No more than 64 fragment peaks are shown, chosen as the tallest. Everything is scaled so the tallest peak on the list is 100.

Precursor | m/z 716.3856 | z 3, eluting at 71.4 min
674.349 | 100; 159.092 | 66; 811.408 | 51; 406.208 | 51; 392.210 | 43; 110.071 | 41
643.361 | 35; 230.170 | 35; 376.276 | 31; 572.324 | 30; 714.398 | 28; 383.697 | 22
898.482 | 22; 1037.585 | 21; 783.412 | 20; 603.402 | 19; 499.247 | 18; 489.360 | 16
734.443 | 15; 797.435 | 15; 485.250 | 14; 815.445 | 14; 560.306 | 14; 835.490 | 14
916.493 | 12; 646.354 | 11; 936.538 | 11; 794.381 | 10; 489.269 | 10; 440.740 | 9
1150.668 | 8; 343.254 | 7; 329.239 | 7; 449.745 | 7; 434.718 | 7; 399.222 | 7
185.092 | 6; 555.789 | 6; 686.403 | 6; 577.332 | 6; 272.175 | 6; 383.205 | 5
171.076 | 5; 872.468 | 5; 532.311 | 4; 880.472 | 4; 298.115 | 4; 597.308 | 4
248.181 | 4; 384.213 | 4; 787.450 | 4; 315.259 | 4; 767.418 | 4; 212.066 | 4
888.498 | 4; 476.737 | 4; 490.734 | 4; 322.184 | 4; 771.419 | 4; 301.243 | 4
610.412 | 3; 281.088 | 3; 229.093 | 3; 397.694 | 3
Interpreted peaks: 376.276 -> y1 | 489.360 -> y2 | 603.402 -> y3 | 734.443 -> y4 | 835.490 -> y5 | 936.538 -> y6 | 1037.585 -> y7 | 1150.668 -> y8 | 329.239 -> b1 | 489.269 -> b2 | 560.306 -> b3 | 674.349 -> b4 | 811.408 -> b5 | 406.208 -> b5 2+ | 499.247 -> b6 2+ | 555.789 -> b7 2+ | 794.381 -> b5-NH3 | 397.694 -> b5-NH3 2+ | 490.734 -> b6-NH3 2+ | 597.308 -> b8-H2O 2+ | 301.243 -> a1 | 532.311 -> a3 | 646.354 -> a4 | 783.412 -> a5 | 110.071 -> imm(H) | 159.092 -> imm(W) | 230.170 -> whole tag
Putative IDs:
1) (tmt)-VC(cam)ANHWITTTMNLK(tmt) 0.99
Formula: C89[13C]8H157N23[15N]2O25S2; Precursor error: -3.9 ppm; Intensity explained: 62%; Bonds covered: 13 of 13; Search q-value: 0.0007

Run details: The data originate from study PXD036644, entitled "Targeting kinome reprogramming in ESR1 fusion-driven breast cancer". Species listed for the study: Homo sapiens and Mus musculus. Experimental condition: material: patient-derived xenograft tumor; clinical group: ER-positive breast cancer; fraction: 05. The proteins had been digested by trypsin. Mass spectrometer: LTQ Orbitrap. Fragmentation method: HCD.